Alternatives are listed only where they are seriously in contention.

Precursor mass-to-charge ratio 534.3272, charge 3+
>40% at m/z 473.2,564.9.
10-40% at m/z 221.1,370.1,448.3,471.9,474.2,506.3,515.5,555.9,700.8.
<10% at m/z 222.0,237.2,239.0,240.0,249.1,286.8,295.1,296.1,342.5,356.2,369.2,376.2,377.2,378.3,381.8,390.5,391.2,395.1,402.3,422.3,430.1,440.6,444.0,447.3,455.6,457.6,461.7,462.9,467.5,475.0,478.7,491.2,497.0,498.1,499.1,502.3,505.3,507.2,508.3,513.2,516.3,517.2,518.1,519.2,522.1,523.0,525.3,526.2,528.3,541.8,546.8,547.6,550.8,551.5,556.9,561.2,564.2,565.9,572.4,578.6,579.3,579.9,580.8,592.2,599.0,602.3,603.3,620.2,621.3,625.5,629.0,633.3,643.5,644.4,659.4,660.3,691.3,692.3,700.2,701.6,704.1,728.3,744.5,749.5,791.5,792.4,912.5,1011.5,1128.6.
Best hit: VK[TMT6plex]GDVDVSVPK[TMT6plex]
Confidence: high, 99%
Also possible: none
Modified residues: a TMT 6/10/11-plex tag on K2 and a TMT 6/10/11-plex tag on K11
Elemental formula: C66[13C]8H127N15[15N]2O21
Calculated monoisotopic mass: 1599.9602 Da
Error: -0.2 ppm
Intensity explained: 54%
Bond coverage: 5 of 10
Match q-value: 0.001
From protein: Neuroblast differentiation-associated protein AHNAK (AHNAK, Q09666)
Residues whose order the peaks leave open: V1-D6
Assignments:
- y1, 376.2
- y2, 473.2
- y3, 572.4
- y4, 659.4
- b6++, 422.3
- b7++, 471.9
- b8++, 515.5
- b9++, 564.9
- b8-H2O, 1011.5
- b8-H2O++, 506.3
- b9-H2O++, 555.9
- prec-H2O+++, 528.3
- y1 isotope, 377.2
- y2 isotope, 474.2
- y4 isotope, 660.3

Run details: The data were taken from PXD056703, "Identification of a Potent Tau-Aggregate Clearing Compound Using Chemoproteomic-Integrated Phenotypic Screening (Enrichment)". The sample material stems from Homo sapiens. Conditions of this sample: strain: SH-SY5Y; material: cell lysate; extract: streptavidin enrichment of probe-labelled proteins. The enzyme used for digestion was trypsin. The instrument was Orbitrap Fusion Lumos, and the fragmentation method was CID. Fragment tolerance: 0.5 m/z.